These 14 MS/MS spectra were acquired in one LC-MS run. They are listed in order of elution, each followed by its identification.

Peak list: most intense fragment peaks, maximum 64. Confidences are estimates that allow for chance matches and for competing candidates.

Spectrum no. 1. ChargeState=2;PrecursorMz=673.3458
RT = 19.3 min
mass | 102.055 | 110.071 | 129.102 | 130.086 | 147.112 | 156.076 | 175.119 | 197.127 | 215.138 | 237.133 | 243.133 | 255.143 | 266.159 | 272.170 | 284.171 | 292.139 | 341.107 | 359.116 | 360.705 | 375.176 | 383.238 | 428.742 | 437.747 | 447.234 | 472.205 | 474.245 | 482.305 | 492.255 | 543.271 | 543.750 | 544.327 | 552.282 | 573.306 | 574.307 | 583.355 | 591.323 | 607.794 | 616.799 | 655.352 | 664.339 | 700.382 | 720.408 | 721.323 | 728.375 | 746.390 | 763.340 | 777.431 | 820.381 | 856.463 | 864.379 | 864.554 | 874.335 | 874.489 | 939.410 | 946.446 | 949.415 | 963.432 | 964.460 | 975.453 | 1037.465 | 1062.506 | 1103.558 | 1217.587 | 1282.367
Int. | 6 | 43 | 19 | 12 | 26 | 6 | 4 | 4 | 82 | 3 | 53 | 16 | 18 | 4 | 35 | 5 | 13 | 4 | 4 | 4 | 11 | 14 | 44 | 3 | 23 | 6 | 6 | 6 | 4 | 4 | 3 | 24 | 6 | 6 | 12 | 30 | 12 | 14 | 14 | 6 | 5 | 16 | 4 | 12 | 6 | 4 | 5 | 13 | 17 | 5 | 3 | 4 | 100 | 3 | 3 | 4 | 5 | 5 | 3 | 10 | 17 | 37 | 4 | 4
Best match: LEGGDPGHTVVHK (0.99)
Calculated monoisotopic mass: 1344.6786 Da; Precursor mass error: -1.2 ppm; Backbone bonds with an ion: 10 of 12; Source protein: UspA domain-containing protein (MEDL_44993, A0A8S3TPE3); Residues: 96-108; Organism: Mytilus edulis; Stretches of unproven order: G3-D5
Assigned peaks:
y8+: 874.489
a2+: 215.138
b2+: 243.133
y8++: 437.747
immonium H: 110.071
y11+: 1103.558
y2+: 284.171
PGHTVV internal: 591.323
y1+: 147.112
y11++: 552.282
b5+: 472.205
y1-H2O+: 129.102
y2-H2O+: 266.159
b11+: 1062.506
y8-H2O+: 856.463
y6+: 720.408
y8-H2O++: 428.742
y12++: 616.799
y5+: 583.355
y1-NH3+: 130.086
y12-H2O++: 607.794
y3+: 383.238
immonium E: 102.055
y4+: 482.305
PGHTV internal: 492.255
p-H2O++: 664.339
b9+: 864.379
y7+: 777.431
PGH internal: 292.139
b8+: 763.340
y11-H2O++: 543.271
EGGD internal: 359.116
y6++: 360.705
VH internal: 237.133

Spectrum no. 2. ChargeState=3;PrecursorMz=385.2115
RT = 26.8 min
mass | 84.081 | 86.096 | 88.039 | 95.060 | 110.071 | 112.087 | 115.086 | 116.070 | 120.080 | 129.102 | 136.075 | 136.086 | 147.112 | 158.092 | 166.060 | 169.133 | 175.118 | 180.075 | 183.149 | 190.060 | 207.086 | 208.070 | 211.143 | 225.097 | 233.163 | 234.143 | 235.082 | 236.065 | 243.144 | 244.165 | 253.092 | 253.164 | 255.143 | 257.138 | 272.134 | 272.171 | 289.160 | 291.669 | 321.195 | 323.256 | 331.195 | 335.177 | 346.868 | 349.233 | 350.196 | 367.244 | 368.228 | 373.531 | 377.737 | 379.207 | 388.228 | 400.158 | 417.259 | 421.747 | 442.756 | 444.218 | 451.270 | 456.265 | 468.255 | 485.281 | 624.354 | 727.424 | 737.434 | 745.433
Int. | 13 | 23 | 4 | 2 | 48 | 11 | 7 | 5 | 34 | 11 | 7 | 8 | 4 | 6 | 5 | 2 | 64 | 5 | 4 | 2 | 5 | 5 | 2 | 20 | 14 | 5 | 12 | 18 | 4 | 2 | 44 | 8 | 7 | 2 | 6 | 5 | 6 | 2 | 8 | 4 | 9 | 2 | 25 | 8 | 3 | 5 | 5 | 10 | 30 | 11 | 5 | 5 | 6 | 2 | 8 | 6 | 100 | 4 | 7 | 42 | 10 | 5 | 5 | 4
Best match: DHFLRPVNR (0.99)
Calculated monoisotopic mass: 1152.6152 Da; Precursor mass error: -2.2 ppm; Backbone bonds with an ion: 8 of 8; Source protein: NAD(P)H oxidase (H2O2-forming) (MEDL_7909, A0A8S3QDP3); Residues: 223-231; Organism: Mytilus edulis; Stretches of unproven order: none
Assigned peaks:
y7++: 451.270
y1+: 175.118
immonium H: 110.071
b2+: 253.092
y4+: 485.281
immonium F: 120.080
y6++: 377.737
y8+++: 346.868
immonium L/I: 86.096
a2+: 225.097
b2-H2O+: 235.082
immonium R-NH3: 112.087
p-H2O+++: 379.207
y5-NH3+: 624.354
y7-NH3++: 442.756
y5++: 321.195
y4-NH3+: 468.255
y1-NH3+: 158.092
y2+: 289.160
y2-NH3+: 272.134
FLR internal: 417.259
b3+: 400.158
y6-NH3+: 737.434
y3+: 388.228
LRP internal: 367.244
y4++: 243.144
a1+: 88.039
b5++: 335.177

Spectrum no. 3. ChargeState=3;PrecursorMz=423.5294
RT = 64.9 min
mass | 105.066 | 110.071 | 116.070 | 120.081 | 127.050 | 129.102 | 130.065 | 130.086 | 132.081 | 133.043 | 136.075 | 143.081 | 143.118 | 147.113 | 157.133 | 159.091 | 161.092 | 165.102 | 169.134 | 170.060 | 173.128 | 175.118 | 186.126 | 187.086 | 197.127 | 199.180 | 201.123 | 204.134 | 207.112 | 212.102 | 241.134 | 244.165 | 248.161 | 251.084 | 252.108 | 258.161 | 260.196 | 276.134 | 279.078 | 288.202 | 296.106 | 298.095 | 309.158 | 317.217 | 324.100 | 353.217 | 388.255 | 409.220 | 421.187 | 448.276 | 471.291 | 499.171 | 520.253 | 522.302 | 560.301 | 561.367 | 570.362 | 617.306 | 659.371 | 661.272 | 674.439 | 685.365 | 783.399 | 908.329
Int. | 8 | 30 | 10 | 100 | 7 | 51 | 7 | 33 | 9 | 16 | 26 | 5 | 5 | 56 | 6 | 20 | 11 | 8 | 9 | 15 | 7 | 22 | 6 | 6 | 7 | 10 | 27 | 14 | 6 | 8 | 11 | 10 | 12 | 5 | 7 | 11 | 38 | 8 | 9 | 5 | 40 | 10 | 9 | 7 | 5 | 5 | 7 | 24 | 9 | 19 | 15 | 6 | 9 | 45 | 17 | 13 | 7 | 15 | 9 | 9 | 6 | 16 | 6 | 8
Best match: TSC(cam)HNFFDIK (0.90)
Calculated monoisotopic mass: 1267.5656 Da; Precursor mass error: +0.6 ppm; Backbone bonds with an ion: 4 of 9; Stretches of unproven order: T1-H4, N5-F6, F7-D8
Assigned peaks:
immonium F: 120.081
y1+: 147.113
y1-H2O+: 129.102
y4+: 522.302
y2+: 260.196
y1-NH3+: 130.086
immonium H: 110.071
immonium C(cam): 133.043
a2+: 161.092
SC(cam)HN internal: 499.171
y6+: 783.399

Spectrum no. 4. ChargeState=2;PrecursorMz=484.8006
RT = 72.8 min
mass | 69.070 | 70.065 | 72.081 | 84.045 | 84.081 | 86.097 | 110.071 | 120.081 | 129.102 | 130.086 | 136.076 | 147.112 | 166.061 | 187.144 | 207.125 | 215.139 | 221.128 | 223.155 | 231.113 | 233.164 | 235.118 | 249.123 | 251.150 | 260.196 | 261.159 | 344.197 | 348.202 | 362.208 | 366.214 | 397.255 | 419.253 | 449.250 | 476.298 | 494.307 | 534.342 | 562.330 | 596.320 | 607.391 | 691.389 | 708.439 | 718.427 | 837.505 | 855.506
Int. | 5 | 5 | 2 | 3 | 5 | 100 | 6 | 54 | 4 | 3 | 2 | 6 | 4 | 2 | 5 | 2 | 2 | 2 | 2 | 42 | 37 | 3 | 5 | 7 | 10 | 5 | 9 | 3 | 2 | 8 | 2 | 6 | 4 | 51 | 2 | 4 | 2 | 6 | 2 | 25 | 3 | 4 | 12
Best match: IFTLPHLK (0.99)
Calculated monoisotopic mass: 967.5855 Da; Precursor mass error: +1.2 ppm; Backbone bonds with an ion: 7 of 7; Stretches of unproven order: none
Assigned peaks:
immonium L/I: 86.097
immonium F: 120.081
y4+: 494.307
a2+: 233.164
PH internal: 235.118
y6+: 708.439
y7+: 855.506
b2+: 261.159
LPH internal: 348.202
y3+: 397.255
y2+: 260.196
TLPH internal: 449.250
y5+: 607.391
y1+: 147.112
immonium H: 110.071
PH-CO internal: 207.125
HL internal: 251.150
immonium P: 70.065
immonium K-NH3: 84.081
b3-H2O+: 344.197
y4-H2O+: 476.298
y1-H2O+: 129.102
y1-NH3+: 130.086
FT internal: 249.123
b3+: 362.208
TL internal: 215.139
FT-CO internal: 221.128
y7-H2O++: 419.253
HL-CO internal: 223.155
b6-H2O+: 691.389
TL-CO internal: 187.144
FT-H2O internal: 231.113

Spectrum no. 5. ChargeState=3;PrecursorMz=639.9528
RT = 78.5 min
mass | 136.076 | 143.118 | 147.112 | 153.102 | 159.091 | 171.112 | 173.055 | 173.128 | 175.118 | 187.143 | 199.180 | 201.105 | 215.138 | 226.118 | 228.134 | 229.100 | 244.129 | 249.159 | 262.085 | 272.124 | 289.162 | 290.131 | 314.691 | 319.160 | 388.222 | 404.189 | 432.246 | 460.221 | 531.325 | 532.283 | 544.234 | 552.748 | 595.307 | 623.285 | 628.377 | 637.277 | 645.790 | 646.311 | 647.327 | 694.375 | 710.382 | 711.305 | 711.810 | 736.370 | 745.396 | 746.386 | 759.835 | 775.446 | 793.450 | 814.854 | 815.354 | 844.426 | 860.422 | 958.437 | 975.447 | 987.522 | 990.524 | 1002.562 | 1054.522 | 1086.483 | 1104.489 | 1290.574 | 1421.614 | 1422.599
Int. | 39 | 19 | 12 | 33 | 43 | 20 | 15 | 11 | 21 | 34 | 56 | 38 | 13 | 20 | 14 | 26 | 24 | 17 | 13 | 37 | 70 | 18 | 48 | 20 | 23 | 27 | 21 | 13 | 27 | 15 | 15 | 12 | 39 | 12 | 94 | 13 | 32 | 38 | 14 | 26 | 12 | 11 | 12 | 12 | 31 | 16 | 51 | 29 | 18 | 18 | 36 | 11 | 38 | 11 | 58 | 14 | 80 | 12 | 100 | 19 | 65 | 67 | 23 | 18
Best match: DGVQPMWEDDVNKDGGR (0.99)
Calculated monoisotopic mass: 1916.8323 Da; Precursor mass error: +2.2 ppm; Backbone bonds with an ion: 13 of 16; Source protein: EIF4E (MEDL_13119, A0A8S3QVG6); Residues: 99-115; Organism: Mytilus edulis; Stretches of unproven order: D1-G2, V11-N12
Assigned peaks:
y3+: 289.162
y11+: 1290.574
y10+: 1104.489
y9+: 975.447
y13++: 759.835
immonium W: 159.091
PM-CO internal: 201.105
y8+: 860.422
b3+: 272.124
y11++: 645.790
y7+: 745.396
y4+: 404.189
PM internal: 229.100
a3+: 244.129
y12+: 1421.614
y1+: 175.118
QP internal: 226.118
y10-H2O+: 1086.483
y14-H2O++: 814.854
y5+: 532.283
y10-NH3++: 544.234
b2+: 173.055
VQ internal: 228.134
y11-NH3++: 637.277
y10++: 552.748
y12++ 13C: 711.810
y12++: 711.305

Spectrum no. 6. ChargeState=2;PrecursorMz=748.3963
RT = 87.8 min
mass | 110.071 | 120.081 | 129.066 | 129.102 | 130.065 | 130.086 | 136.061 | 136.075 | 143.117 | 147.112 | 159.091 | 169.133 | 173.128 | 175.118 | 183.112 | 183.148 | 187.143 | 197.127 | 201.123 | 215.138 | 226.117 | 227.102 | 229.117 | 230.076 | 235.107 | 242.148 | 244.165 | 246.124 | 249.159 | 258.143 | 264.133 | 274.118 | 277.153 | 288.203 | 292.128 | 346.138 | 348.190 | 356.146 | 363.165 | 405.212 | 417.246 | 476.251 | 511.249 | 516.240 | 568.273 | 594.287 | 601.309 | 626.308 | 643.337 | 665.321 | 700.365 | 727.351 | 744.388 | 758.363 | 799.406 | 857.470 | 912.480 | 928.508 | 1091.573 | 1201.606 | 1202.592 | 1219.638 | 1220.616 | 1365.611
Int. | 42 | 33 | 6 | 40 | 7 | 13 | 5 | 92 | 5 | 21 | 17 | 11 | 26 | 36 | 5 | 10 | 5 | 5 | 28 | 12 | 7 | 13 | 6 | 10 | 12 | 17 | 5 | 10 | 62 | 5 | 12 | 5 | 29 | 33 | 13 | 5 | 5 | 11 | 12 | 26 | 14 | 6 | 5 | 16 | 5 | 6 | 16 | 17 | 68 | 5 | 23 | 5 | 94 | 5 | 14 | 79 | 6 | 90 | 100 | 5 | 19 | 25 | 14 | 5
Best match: YLQYAITPEEIR (0.99)
Calculated monoisotopic mass: 1494.7718 Da; Precursor mass error: +4.1 ppm; Backbone bonds with an ion: 9 of 11; Source protein: ANPEP (MEDL_620, A0A8S3PQQ9); Residues: 362-373; Organism: Mytilus edulis; Stretches of unproven order: Y1-L2, P8-E9
Assigned peaks:
y9+: 1091.573
y6+: 744.388
immonium Y: 136.075
y8+: 928.508
y7+: 857.470
y5+: 643.337
a2+: 249.159
y1+: 175.118
y2+: 288.203
b2+: 277.153
b3+: 405.212
y10+: 1219.638
y10-NH3+: 1202.592
LQ internal: 242.148
y5-NH3+: 626.308
y10-H2O++: 601.309
y3+: 417.246
PE internal: 227.102
QY internal: 292.128
QY-CO internal: 264.133
YA internal: 235.107
QYA internal: 363.165
IT internal: 215.138
PEE internal: 356.146
LQYA internal: 476.251
y10-H2O+: 1201.606
y6-NH3+: 727.351
b4+: 568.273
IT-H2O internal: 197.127
IT-CO internal: 187.143
YAI internal: 348.190

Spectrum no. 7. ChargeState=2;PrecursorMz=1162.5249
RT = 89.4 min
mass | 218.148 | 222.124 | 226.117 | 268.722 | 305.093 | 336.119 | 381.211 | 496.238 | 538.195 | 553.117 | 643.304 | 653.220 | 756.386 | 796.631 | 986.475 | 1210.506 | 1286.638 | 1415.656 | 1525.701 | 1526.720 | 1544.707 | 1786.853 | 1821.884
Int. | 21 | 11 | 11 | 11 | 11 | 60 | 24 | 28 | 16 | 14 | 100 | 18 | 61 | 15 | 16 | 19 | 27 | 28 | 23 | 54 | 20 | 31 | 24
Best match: YGDMADKQETAQTEIFDYAK (0.99)
Calculated monoisotopic mass: 2323.0314 Da; Precursor mass error: +1.6 ppm; Backbone bonds with an ion: 12 of 19; Source protein: VWFA domain-containing protein (MEDL_41568, A0A8S3T3Z8); Residues: 589-608; Organism: Mytilus edulis; Stretches of unproven order: Y1-D3, M4-A5, K7-Q8, T10-A11, T13-E14, A19-K20
Assigned peaks:
y5+: 643.304
y6+: 756.386
b3+: 336.119
y15+: 1786.853
y12+: 1415.656
y4+: 496.238
y11+: 1286.638
y3+: 381.211
y13-H2O+: 1525.701
y2+: 218.148
b11+: 1210.506
b6+: 653.220
b5+: 538.195
y8+: 986.475

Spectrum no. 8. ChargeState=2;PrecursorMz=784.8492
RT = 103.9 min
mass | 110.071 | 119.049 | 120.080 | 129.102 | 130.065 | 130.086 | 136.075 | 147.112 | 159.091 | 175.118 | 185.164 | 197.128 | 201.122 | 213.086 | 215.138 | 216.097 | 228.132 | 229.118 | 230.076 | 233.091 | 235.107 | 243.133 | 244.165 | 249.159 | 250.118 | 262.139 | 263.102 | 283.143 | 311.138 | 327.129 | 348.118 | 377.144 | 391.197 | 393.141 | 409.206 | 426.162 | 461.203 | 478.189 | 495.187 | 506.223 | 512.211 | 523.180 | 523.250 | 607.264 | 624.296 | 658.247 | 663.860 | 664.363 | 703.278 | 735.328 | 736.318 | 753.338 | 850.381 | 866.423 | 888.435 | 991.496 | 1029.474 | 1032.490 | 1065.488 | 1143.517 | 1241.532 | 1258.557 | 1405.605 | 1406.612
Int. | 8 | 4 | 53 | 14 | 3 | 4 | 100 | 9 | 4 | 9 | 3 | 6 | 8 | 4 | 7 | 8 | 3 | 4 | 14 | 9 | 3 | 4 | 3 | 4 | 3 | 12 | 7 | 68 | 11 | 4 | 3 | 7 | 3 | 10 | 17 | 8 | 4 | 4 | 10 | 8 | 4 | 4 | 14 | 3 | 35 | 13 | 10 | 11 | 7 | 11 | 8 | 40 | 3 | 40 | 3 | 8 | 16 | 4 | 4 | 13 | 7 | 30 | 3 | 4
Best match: YFDNYIETNFDK (0.99)
Calculated monoisotopic mass: 1567.6831 Da; Precursor mass error: +0.5 ppm; Backbone bonds with an ion: 11 of 11; Source protein: K Homology domain-containing protein (MEDL_6202, A0A8S3Q657); Residues: 91-102; Organism: Mytilus edulis; Stretches of unproven order: none
Assigned peaks:
immonium Y: 136.075
a2+: 283.143
immonium F: 120.080
y6+: 753.338
y7+: 866.423
y5+: 624.296
y10+: 1258.557
y3+: 409.206
y8+: 1029.474
y1-H2O+: 129.102
y4+: 523.250
DN internal: 230.076
y9+: 1143.517
y2+: 262.139
b2+: 311.138
y6-H2O+: 735.328
DNY internal: 393.141
y1+: 147.112
y4-NH3+: 506.223
y6-NH3+: 736.318
b3+: 426.162
TN internal: 216.097
y10-NH3+: 1241.532
b5+: 703.278
FDN internal: 377.144
FD internal: 263.102
IE-CO internal: 215.138
IE internal: 243.133
y1-NH3+: 130.086
y11+ 13C: 1406.612
TNFD internal: 478.189
b4-NH3+: 523.180
y11+: 1405.605
y3-H2O+: 391.197
FD-CO internal: 235.107
y5-NH3+: 607.264

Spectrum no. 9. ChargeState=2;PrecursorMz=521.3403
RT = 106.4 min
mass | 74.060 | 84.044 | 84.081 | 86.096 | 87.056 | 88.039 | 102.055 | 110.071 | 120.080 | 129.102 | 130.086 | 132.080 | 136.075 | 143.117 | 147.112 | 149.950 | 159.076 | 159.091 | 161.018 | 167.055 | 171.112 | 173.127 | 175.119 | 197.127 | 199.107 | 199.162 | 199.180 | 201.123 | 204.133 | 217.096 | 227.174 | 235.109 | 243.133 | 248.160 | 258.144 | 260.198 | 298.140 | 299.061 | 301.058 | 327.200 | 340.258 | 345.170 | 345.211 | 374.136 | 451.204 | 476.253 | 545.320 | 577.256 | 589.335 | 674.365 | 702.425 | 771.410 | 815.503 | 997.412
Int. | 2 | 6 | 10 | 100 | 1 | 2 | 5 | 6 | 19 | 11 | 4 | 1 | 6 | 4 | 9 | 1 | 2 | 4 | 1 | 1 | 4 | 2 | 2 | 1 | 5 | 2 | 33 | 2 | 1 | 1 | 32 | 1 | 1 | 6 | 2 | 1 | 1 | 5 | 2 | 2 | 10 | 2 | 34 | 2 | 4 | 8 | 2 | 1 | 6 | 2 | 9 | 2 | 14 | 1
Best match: ILILLMPTK (0.99)
Calculated monoisotopic mass: 1040.6668 Da; Precursor mass error: -0.7 ppm; Backbone bonds with an ion: 7 of 8; Stretches of unproven order: none
Assigned peaks:
immonium L/I: 86.096
y3+: 345.211
a2+: 199.180
b2+: 227.174
y7+: 815.503
y1-H2O+: 129.102
immonium K-NH3: 84.081
b3+: 340.258
y6+: 702.425
y1+: 147.112
y4+: 476.253
y2+: 248.160
y5+: 589.335
PT internal: 199.107
y1-NH3+: 130.086
PT-CO internal: 171.112
y3-H2O+: 327.200
immonium T: 74.060

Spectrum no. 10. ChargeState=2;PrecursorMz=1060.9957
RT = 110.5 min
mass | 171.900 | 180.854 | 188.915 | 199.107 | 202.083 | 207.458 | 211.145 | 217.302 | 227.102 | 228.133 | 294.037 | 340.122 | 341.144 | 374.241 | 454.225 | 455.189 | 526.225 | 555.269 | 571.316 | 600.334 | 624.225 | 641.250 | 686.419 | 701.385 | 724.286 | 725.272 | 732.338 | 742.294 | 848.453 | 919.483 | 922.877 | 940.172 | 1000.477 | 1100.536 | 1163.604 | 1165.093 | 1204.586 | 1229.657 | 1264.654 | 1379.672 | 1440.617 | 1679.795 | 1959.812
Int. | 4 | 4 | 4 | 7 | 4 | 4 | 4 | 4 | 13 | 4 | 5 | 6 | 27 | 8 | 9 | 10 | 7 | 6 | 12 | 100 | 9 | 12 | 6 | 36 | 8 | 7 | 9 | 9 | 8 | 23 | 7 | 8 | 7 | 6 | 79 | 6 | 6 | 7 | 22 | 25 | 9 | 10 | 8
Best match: DTPENNADTPFAFTPENIK (0.90)
Calculated monoisotopic mass: 2119.9698 Da; Precursor mass error: +3.3 ppm; Backbone bonds with an ion: 8 of 18; Source protein: NDUFV2 (MEDL_39194, A0A8S3T3R2); Residues: 37-55; Organism: Mytilus edulis; Stretches of unproven order: D1-A7, P10-F11, P15-E16, N17-K19
Assigned peaks:
y5+: 600.334
y10+: 1163.604
y6+: 701.385
PEN internal: 341.144
y12+: 1379.672
y8+: 919.483
y11+: 1264.654
PE internal: 227.102
PENNAD internal: 641.250
PENN internal: 455.189
PENI internal: 454.225
b7+: 742.294
y3+: 374.241
y7+: 848.453
b7-H2O+: 724.286
b7-NH3+: 725.272
PENNA internal: 526.225
TP internal: 199.107
NI internal: 228.133

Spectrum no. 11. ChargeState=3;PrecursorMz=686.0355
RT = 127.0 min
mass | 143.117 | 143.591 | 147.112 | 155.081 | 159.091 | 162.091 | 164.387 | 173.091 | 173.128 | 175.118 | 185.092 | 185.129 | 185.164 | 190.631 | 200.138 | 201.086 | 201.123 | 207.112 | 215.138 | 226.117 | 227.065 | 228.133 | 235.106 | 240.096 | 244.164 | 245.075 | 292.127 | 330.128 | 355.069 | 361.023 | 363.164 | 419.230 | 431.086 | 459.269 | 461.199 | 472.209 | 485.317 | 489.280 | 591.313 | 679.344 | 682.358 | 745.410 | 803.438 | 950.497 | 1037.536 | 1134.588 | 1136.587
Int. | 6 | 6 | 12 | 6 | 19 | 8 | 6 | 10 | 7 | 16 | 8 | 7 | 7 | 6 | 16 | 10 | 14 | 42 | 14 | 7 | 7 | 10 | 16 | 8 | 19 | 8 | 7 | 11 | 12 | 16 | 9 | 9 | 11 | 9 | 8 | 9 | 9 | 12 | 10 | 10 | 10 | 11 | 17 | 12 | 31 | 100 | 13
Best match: SFIAYQVIPSFSNIQVSR (0.90)
Calculated monoisotopic mass: 2055.0789 Da; Precursor mass error: +2.8 ppm; Backbone bonds with an ion: 8 of 17; Source protein: Sorting nexin (MEDL_56230, A0A8S3UJS3); Residues: 253-270; Organism: Mytilus edulis; Stretches of unproven order: S1-F2, I3-A4, Y5-I8, S12-I14, Q15-S17
Assigned peaks:
y10+: 1134.588
a2+: 207.112
y9+: 1037.536
y7+: 803.438
QV-CO internal: 200.138
y1+: 175.118
b2+: 235.106
y8+: 950.497
y4+: 489.280
QV internal: 228.133
b4+: 419.230
AYQ internal: 363.164
PS internal: 185.092
YQ internal: 292.127
IA internal: 185.129

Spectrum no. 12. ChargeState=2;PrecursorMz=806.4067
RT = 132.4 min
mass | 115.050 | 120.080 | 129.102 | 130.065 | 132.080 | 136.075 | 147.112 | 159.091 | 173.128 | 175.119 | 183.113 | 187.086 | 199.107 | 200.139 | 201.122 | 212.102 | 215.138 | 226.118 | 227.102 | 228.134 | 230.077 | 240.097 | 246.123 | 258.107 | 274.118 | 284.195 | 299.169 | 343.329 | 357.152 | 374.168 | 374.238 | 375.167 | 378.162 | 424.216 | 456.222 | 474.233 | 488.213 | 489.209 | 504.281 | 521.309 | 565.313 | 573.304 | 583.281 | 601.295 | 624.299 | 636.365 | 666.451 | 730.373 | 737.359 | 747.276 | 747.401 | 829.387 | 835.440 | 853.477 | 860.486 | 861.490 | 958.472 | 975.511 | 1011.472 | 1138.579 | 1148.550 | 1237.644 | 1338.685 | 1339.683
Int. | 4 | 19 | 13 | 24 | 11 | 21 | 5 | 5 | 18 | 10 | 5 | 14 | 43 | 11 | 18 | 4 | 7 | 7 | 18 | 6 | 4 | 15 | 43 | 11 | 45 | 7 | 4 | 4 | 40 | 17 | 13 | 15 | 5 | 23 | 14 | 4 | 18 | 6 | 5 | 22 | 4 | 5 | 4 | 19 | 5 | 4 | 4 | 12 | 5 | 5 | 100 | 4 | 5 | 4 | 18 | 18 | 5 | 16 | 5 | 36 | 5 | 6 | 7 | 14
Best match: SWTVYDIPEFNLK (0.99)
Calculated monoisotopic mass: 1610.7981 Da; Precursor mass error: +0.5 ppm; Backbone bonds with an ion: 9 of 12; Stretches of unproven order: S1-W2, P8-E9, N11-L12
Assigned peaks:
y6+: 747.401
b2+: 274.118
PE-CO internal: 199.107
a2+: 246.123
b3-H2O+: 357.152
y9+: 1138.579
y4+: 521.309
immonium Y: 136.075
immonium F: 120.080
PEFNL internal: 601.295
PEFN internal: 488.213
y7+ 13C: 861.490
y7+: 860.486
TV internal: 201.122
TV-CO internal: 173.128
PE internal: 227.102
PEF internal: 374.168
y8+: 975.511
b3+: 375.167
b4-H2O+: 456.222
y3+: 374.238
y1-H2O+: 129.102
y6-NH3+: 730.373
NL-CO internal: 200.139
y11+: 1338.685
NL internal: 228.134
y10+: 1237.644
VYD internal: 378.162
TV-H2O internal: 183.113
immonium W: 159.091
y1+: 147.112
y4-NH3+: 504.281
b4+: 474.233

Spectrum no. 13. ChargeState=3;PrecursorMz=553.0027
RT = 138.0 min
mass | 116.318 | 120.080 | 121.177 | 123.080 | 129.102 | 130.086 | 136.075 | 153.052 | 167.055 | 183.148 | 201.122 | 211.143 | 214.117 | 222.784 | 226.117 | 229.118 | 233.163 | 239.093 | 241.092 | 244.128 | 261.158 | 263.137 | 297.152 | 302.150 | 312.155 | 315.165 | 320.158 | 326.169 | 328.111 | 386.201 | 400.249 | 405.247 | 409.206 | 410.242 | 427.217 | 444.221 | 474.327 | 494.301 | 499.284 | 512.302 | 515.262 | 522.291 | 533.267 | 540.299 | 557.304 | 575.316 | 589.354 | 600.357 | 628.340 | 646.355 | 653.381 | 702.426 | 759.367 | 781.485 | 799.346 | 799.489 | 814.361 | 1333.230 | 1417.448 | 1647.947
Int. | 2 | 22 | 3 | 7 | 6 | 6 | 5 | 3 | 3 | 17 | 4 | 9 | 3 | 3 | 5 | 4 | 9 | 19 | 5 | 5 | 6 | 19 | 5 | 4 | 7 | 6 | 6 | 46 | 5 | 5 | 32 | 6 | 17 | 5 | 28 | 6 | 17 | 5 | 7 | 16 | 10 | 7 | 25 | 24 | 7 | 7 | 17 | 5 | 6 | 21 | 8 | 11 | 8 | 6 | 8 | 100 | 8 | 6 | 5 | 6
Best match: IFATAAALVPLDTLIK (0.90)
Calculated monoisotopic mass: 1655.9862 Da; Precursor mass error: +0.0 ppm; Backbone bonds with an ion: 6 of 15; Source protein: AtuD (MEDL_7309, A0A8S3Q7W6); Residues: 280-295; Organism: Mytilus edulis; Stretches of unproven order: I1-F2, A3-A6, L8-V9, P10-L11, T13-K16
Assigned peaks:
y7+: 799.489
PLD internal: 326.169
y7++: 400.249
PLDT internal: 427.217
PLDTL internal: 540.299
immonium F: 120.080
b7+: 646.355
y4+: 474.327
y5+: 589.354
a2+: 233.163
PLDTLI internal: 653.381
b6+: 575.316
b6-H2O+: 557.304
b2+: 261.158
y1-H2O+: 129.102
ATAA internal: 315.165
b7-H2O+: 628.340
FAT internal: 320.158
y1-NH3+: 130.086
y7-H2O+: 781.485
ATA-H2O internal: 226.117
ATA internal: 244.128
FAT-H2O internal: 302.150
AAA internal: 214.117

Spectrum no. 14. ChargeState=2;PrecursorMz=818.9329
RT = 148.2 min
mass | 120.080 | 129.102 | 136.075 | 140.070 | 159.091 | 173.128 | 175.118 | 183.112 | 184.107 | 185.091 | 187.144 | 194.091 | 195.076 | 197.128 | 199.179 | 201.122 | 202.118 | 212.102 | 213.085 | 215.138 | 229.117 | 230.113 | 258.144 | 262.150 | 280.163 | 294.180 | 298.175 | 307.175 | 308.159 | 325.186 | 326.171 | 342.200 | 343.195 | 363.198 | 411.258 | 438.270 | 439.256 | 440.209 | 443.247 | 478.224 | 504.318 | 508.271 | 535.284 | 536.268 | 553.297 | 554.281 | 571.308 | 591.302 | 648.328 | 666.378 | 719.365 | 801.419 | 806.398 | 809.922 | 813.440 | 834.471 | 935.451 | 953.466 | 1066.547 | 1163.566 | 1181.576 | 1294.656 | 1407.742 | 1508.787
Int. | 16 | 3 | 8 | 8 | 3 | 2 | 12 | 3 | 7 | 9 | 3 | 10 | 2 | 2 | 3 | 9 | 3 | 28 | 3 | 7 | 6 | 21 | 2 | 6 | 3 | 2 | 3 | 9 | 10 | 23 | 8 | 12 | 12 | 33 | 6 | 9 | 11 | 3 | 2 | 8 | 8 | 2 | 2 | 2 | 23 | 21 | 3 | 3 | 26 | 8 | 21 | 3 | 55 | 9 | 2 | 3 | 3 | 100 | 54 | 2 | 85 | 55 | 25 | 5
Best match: QTILDIFSAGIDTSR (0.99)
Calculated monoisotopic mass: 1635.8468 Da; Precursor mass error: +2.7 ppm; Backbone bonds with an ion: 14 of 14; Stretches of unproven order: none
Assigned peaks:
y9+: 953.466
y11+: 1181.576
y12+: 1294.656
y8+: 806.398
y10+: 1066.547
y3+: 363.198
b2-H2O+: 212.102
y6+: 648.328
y13+: 1407.742
b5-H2O+: 553.297
b3-H2O+: 325.186
b2+: 230.113
y7+: 719.365
b5-NH3+: 554.281
immonium F: 120.080
y1+: 175.118
b3+: 343.195
ILD internal: 342.200
b4-NH3+: 439.256
p-H2O++: 809.922
LD-CO internal: 201.122
b4-H2O+: 438.270
b3-NH3+: 326.171
b6-H2O+: 666.378
y4+: 478.224
TI internal: 215.138
LD internal: 229.117
y2+: 262.150
y14+: 1508.787
b5+: 571.308
a2+: 202.118
y9-H2O+: 935.451
y5+: 591.302
b2-NH3+: 213.085
TI-CO internal: 187.144
y11-H2O+: 1163.566
b7-H2O+: 813.440
TI-H2O internal: 197.128
TILD internal: 443.247

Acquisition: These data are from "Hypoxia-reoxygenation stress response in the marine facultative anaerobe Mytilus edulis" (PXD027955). Species of origin: Mytilus edulis. Experimental condition: material: digestive gland mitochondria; extract: phosphoprotein enrichment; treatment: hypoxia-reoxygenation (10 min anoxia, 15 min reoxygenation). Digestion: trypsin. Spectra from Q Exactive.